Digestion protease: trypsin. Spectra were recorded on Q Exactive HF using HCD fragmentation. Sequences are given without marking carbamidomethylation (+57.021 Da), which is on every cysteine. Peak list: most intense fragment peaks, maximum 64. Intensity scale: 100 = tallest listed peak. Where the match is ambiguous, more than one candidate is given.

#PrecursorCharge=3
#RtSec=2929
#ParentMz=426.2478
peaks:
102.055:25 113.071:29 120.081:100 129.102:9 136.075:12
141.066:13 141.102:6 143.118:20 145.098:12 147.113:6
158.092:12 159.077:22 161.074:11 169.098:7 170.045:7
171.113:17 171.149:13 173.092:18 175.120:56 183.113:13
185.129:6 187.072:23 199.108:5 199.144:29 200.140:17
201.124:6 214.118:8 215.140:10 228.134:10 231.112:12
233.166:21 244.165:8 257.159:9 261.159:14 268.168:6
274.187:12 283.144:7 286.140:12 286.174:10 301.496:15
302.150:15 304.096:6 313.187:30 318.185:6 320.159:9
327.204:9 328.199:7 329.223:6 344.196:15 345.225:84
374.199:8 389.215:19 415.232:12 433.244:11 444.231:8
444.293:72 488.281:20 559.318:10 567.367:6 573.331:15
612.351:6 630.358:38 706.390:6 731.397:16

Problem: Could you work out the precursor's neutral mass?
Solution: With 1.00728 as the proton mass, (m/z − 1.00728) × 3 = 1275.722 Da.

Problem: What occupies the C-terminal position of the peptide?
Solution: It is arginine (R).

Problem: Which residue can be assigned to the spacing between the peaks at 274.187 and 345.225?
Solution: A residue mass of 71.037, that of alanine (A), matches the observed gap of 71.038.

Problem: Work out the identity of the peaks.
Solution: y_1 +R = 175.120, y_2 +V = 274.187, y_3 +A = 345.225, y_4 +V = 444.293, y_5 +E = 573.331, y_6 +G = 630.358, y_7 +T = 731.397, b_2 +IF = 261.159, b_4 +TA = 433.244, y_1-NH3 = 158.092, y_2-NH3 = 257.159, y_3-NH3 = 328.199, y_6-H2O = 612.351, b_3-H2O = 344.196, b_4-H2O = 415.232, a_2 = 233.166, int TG-H2O = 141.066, int VA-CO = 143.118, int TA-CO = 145.098, int TG = 159.077, int VA = 171.113, int TA = 173.092, int AL = 185.129, int GE = 187.072, int LT = 215.140, int GEV = 286.140, int TAL = 286.174, int FTA-H2O = 302.150, int FTA = 320.159, E immonium = 102.055, F immonium = 120.081

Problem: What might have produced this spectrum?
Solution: {"IFTALTGEVAVR": "firm"}
Likely co-fragmented peptide: GMDAVVFAVGNAK, 3+, precursor 426.89. Ions: y_1 = 147.113, b_3 = 304.096, y_4 = 389.215, y_5 = 488.281, y_6 = 559.318, y_7 = 706.390